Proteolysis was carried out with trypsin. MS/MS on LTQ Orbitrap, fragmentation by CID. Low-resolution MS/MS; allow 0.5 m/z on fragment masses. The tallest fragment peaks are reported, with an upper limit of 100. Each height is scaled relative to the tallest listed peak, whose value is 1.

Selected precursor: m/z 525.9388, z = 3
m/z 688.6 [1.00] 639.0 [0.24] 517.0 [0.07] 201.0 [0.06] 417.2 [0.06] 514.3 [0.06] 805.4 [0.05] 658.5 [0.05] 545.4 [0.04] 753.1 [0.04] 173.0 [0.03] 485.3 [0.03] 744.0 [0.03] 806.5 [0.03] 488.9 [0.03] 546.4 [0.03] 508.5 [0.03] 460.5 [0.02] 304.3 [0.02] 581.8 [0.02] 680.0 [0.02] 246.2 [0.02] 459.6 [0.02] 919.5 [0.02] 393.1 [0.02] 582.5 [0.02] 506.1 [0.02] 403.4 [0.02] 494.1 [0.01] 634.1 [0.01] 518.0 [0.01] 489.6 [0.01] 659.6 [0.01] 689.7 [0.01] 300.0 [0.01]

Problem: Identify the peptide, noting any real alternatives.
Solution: AEVNADGVKFETAPK
Estimated probability: 99%
Other contenders: none

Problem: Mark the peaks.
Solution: {"545.4": "y5+", "919.5": "y8+", "460.5": "y8++", "488.9": "y9++", "639.0": "y12++", "688.6": "y13++", "753.1": "y14++", "201.0": "b2+", "485.3": "b5+", "744.0": "y14-H2O++", "173.0": "a2+"}